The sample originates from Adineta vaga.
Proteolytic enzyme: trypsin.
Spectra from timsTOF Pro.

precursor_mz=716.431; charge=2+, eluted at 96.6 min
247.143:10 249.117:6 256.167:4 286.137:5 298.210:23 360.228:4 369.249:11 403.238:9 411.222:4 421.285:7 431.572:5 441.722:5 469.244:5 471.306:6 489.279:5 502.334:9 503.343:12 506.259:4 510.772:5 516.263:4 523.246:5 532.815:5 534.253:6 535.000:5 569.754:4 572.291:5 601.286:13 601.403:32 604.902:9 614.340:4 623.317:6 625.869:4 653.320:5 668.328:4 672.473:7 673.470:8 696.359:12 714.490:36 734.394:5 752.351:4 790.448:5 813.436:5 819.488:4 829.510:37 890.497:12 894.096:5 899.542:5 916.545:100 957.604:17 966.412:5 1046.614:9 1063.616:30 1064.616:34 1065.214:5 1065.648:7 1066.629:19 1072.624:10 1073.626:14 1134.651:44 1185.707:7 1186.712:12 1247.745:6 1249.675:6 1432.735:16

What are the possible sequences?
* LALAFSDLVTLLR | firm

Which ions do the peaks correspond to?
int(ALA) (256.167); b3 (298.210); b4 (369.249); y4 (502.334); y5 (601.403); y6 (714.490); y7 (829.510); y8 (916.545); y9 (1063.616); y9 isotope (1064.616); y10 (1134.651); y11 (1247.745)